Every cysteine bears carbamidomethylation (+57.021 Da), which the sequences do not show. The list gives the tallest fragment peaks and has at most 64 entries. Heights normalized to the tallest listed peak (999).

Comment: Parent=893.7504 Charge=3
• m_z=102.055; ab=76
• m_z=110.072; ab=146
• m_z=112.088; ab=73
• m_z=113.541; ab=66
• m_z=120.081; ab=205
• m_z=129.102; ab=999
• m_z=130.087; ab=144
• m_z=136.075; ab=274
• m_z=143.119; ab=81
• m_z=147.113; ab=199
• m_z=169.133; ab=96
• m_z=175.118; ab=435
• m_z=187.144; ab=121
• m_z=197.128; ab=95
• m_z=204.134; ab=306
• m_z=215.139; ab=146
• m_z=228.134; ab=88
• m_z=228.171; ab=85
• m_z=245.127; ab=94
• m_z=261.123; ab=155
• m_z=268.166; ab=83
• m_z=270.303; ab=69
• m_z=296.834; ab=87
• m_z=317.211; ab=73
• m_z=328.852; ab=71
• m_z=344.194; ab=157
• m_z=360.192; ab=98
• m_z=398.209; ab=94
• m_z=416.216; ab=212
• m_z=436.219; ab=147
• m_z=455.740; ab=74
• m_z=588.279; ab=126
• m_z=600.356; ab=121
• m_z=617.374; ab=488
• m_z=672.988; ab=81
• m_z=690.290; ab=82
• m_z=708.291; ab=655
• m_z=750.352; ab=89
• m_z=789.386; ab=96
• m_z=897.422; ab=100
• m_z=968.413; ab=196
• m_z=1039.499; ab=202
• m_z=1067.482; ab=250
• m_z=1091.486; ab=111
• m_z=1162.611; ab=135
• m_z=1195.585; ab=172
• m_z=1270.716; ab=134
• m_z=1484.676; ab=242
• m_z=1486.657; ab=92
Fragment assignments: y(1) 147.113, y(2) 204.134, y(4) 416.216, y(7) 750.352, y(8) 897.422, y(14) 1484.676, b(6) 708.291, b(8) 968.413, b(9) 1067.482, b(10) 1195.585, y(1)-H2O 129.102, y(1)-NH3 130.087, y(4)-H2O 398.209, b(6)-H2O 690.290, int(PYV) 360.192, int(PGTGFQ) 588.279, imm. E 102.055, imm. R-NH3 112.088, imm. F 120.081, imm. Y 136.075
Match: YREGSDPYVKPGTGFQFYGNPDGK
Probability correct: 0.90
Elemental formula: C122H171N31O38
Calculated monoisotopic mass: 2678.2401 Da
Mass error: -4.0 ppm
Bond coverage: 9 of 23
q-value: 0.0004
From protein: Periplasmic nitrate reductase (napA, Q7WIQ1)
Position in protein: 671-694
Measured neutral mass: 2678.229 Da

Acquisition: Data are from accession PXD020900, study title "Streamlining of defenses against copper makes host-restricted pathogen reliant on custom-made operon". Species of origin: Bordetella bronchiseptica. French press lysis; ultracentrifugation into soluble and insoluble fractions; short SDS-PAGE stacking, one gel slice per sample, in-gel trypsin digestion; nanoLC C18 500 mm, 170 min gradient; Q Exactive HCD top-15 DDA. Conditions of this sample: material: cells; medium: Stainer-Scholte medium. Enzyme used for proteolysis: trypsin. Instrument | Q Exactive.